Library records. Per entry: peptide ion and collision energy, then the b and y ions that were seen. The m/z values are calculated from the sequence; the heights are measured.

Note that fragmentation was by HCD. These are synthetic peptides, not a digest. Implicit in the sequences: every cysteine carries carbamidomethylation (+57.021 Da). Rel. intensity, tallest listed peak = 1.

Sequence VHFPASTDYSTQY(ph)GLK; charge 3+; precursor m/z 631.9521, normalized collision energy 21
moz: 147.113 i: 0.19 id: y1;
moz: 159.113 i: 0.01 id: y3++;
moz: 237.135 i: 0.13 id: b2;
moz: 260.197 i: 0.02 id: y2;
moz: 317.218 i: 0.15 id: y3;
moz: 320.166 i: 0.03 id: b6++;
moz: 384.203 i: 0.18 id: b3;
moz: 395.181 i: 0.35 id: y6++;
moz: 428.203 i: 0.36 id: b8++;
moz: 438.697 i: 0.38 id: y7++;
moz: 509.735 i: 0.36 id: b9++;
moz: 520.228 i: 0.49 id: y8++;
moz: 552.293 i: 0.13 id: b5;
moz: 553.251 i: 0.33 id: b10++;
moz: 560.248 i: 0.28 id: y4;
moz: 577.742 i: 0.15 id: y9++;
moz: 603.775 i: 0.13 id: b11++;
moz: 628.266 i: 0.08 id: y10++;
moz: 639.325 i: 0.10 id: b6;
moz: 667.804 i: 0.03 id: b12++;
moz: 671.782 i: 0.03 id: y11++;
moz: 688.307 i: 0.28 id: y5;
moz: 740.373 i: 0.04 id: b7;
moz: 755.827 i: 0.03 id: y13++;
moz: 789.354 i: 0.77 id: y6;
moz: 817.830 i: 0.14 id: b14++;
moz: 829.361 i: 0.08 id: y14++;
moz: 855.400 i: 1.00 id: b8;
moz: 874.372 i: 0.03 id: b15++;
moz: 876.386 i: 0.80 id: y7;
moz: 1018.463 i: 0.43 id: b9;
moz: 1039.450 i: 0.20 id: y8;
moz: 1105.495 i: 0.12 id: b10;
moz: 1154.477 i: 0.09 id: y9

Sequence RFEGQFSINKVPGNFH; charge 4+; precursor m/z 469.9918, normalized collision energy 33
moz: 156.077 i: 0.61 id: y1;
moz: 286.135 i: 0.17 id: y5++;
moz: 303.145 i: 0.13 id: y2;
moz: 304.177 i: 0.17 id: b2;
moz: 309.653 i: 0.01 id: b5++;
moz: 399.716 i: 0.02 id: y7++;
moz: 417.188 i: 0.08 id: y3;
moz: 426.704 i: 0.02 id: b7++;
moz: 433.219 i: 0.30 id: b3;
moz: 456.738 i: 0.08 id: y8++;
moz: 463.242 i: 0.01 id: y12+++;
moz: 474.210 i: 0.13 id: y4;
moz: 490.241 i: 0.38 id: b4;
moz: 513.280 i: 0.03 id: y9++;
moz: 556.796 i: 0.09 id: y10++;
moz: 571.262 i: 1.00 id: y5;
moz: 574.286 i: 0.02 id: y15+++;
moz: 618.299 i: 0.62 id: b5;
moz: 630.330 i: 0.03 id: y11++;
moz: 653.849 i: 0.03 id: b11++;
moz: 670.331 i: 0.14 id: y6;
moz: 765.368 i: 0.08 id: b6;
moz: 798.426 i: 0.04 id: y7;
moz: 852.400 i: 0.05 id: b7;
moz: 912.469 i: 0.04 id: y8;
moz: 965.484 i: 0.04 id: b8;
moz: 1079.527 i: 0.04 id: b9

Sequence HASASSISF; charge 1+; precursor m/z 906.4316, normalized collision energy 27
moz: 209.103 i: 0.88 id: b2;
moz: 367.172 i: 0.33 id: b4;
moz: 454.204 i: 0.47 id: b5;
moz: 541.237 i: 0.37 id: b6;
moz: 654.321 i: 1.00 id: b7;
moz: 741.353 i: 0.77 id: b8

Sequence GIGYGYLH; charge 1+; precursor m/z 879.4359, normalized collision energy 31
moz: 156.077 i: 1.00 id: y1;
moz: 269.161 i: 0.67 id: y2;
moz: 391.198 i: 0.12 id: b4;
moz: 432.224 i: 0.13 id: y3;
moz: 448.219 i: 0.12 id: b5;
moz: 489.246 i: 0.28 id: y4;
moz: 611.282 i: 0.20 id: b6;
moz: 652.309 i: 0.11 id: y5;
moz: 709.330 i: 0.26 id: y6;
moz: 724.366 i: 0.06 id: b7

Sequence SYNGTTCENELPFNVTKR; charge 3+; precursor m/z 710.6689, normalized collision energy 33
moz: 175.119 i: 0.08 id: y1;
moz: 251.103 i: 0.12 id: b2;
moz: 303.214 i: 0.03 id: y2;
moz: 365.146 i: 0.02 id: b3;
moz: 404.262 i: 0.10 id: y3;
moz: 422.167 i: 0.01 id: b4;
moz: 431.251 i: 0.14 id: y7++;
moz: 487.793 i: 0.02 id: y8++;
moz: 503.330 i: 0.03 id: y4;
moz: 617.373 i: 0.10 id: y5;
moz: 673.857 i: 0.02 id: y11++;
moz: 753.872 i: 0.06 id: y12++;
moz: 764.441 i: 0.08 id: y6;
moz: 804.396 i: 0.08 id: y13++;
moz: 854.920 i: 0.04 id: y14++;
moz: 861.494 i: 1.00 id: y7;
moz: 883.431 i: 0.08 id: y15++;
moz: 940.452 i: 0.08 id: y16++;
moz: 974.578 i: 0.13 id: y8;
moz: 1103.621 i: 0.05 id: y9;
moz: 1217.664 i: 0.07 id: y10;
moz: 1346.706 i: 0.05 id: y11;
moz: 1506.737 i: 0.02 id: y12